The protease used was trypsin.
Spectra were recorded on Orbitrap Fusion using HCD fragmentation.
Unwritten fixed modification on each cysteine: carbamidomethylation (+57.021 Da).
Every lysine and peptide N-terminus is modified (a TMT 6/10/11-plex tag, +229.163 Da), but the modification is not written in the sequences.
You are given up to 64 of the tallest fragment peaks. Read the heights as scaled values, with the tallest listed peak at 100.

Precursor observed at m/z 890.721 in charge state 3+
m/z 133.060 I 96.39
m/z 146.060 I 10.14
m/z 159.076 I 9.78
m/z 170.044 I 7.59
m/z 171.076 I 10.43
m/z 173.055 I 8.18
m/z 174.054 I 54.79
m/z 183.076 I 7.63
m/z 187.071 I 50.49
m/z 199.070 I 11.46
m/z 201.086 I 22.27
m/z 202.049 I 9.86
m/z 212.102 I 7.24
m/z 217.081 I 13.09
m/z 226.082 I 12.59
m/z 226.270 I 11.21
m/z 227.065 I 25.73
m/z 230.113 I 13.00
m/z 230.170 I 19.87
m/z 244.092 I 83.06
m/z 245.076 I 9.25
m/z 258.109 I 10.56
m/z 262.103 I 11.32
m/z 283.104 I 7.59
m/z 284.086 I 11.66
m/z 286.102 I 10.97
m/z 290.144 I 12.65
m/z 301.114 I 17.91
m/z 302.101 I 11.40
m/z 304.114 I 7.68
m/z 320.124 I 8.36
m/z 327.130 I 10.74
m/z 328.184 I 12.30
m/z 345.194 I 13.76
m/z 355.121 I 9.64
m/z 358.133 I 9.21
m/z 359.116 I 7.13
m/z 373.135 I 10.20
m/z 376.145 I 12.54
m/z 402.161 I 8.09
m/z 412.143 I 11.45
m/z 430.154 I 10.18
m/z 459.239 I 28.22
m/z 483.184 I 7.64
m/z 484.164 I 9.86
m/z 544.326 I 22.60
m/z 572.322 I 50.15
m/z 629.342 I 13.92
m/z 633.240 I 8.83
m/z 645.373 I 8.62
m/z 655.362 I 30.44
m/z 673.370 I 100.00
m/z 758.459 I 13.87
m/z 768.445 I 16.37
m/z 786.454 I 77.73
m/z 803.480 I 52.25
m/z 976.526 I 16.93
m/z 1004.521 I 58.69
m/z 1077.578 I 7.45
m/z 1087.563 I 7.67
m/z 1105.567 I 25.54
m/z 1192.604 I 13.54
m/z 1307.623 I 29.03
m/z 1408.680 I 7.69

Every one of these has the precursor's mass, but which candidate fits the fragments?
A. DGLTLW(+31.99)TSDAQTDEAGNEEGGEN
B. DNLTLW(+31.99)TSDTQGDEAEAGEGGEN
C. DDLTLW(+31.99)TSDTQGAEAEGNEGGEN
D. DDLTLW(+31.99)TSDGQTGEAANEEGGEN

Option B. Counting the matched b and y ions gives 4 for A, 14 for B, 4 for C and 4 for D.

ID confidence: probable, 90%
What each peak is: 673.370 b4, 133.060 y1, 244.092 y2-18, 786.454 b5, 1004.521 b6, 187.071 int. GE, 572.322 b3, 655.362 b4-18, 1307.623 b9, 459.239 b2, 1105.567 b7, 544.326 a3, 201.086 int. EA, 230.170 intact tag, 301.114 y3-18, 976.526 a6, 768.445 b5-18, 758.459 a5, 345.194 b1, 1192.604 b8, 217.081 int. DT, 230.113 int. TQ, 376.145 y4, 199.070 int. DT-18, 302.101 y3-17, 262.103 y2, 286.102 int. TSD-18, 258.109 int. EAG, 373.135 int. GDEA, 430.154 int. QGDE, 159.076 int. GE-28, 245.076 y2-17, 358.133 y4-18, 633.240 y7, 645.373 a4, 320.124 int. W(+31.99)T, 173.055 int. GD, 402.161 int. DTQG, 1408.680 b10, 304.114 int. TSD, 1087.563 b7-18, 183.076 int. EA-18, 1077.578 a7, 212.102 int. TQ-18, 359.116 y4-17